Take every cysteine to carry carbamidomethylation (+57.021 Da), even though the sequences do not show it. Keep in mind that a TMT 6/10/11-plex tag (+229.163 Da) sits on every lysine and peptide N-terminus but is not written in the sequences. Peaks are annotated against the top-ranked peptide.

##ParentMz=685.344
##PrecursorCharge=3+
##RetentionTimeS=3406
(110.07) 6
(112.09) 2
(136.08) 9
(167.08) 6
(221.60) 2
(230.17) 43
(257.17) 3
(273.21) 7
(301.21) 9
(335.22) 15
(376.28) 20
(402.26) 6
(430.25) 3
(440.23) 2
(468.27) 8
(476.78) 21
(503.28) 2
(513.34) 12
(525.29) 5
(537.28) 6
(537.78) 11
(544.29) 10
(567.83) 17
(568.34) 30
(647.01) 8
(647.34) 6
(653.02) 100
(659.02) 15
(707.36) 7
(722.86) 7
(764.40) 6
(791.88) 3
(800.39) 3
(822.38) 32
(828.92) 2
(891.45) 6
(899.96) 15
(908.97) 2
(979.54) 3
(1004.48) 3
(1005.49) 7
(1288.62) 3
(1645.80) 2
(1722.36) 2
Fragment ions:
ion	m/z
y1	376.28
y2	513.34
y2²⁺	257.17
y3²⁺	335.22
y6²⁺	476.78
b1	301.21
b2	430.25
b3	544.29
b4	707.36
b5	822.38
y6-NH3²⁺	468.27
y8-H3PO4²⁺	567.83
b7-H3PO4	1004.48
a1	273.21
a2	402.26
PADR internal	440.23
imm. H	110.07
imm. R-NH3	112.09
imm. Y	136.08
tag ion	230.17
ID: AENYDIS[Phospho]PADRHK, probability 0.99
Molecular formula: C80[13C]8H139N22[15N]2O30P
Theoretical neutral mass: 2053.0036 Da
Cleavages seen: 9 of 12
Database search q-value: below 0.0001
Source protein: Ubiquitin-like modifier-activating enzyme 1 (Uba1, Q02053)
Species: Mus musculus
Order not fixed by the main ion series: I6-S7, P8-D10

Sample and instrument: Species: Mus musculus. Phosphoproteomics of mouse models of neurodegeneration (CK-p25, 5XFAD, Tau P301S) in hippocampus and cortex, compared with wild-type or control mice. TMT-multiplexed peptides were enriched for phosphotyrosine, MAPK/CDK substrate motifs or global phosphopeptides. Sample conditions: method: TMT labelled, phosphopeptide enrichment, LC-MS/MS. The protease used was trypsin. Fragmentation mode: HCD.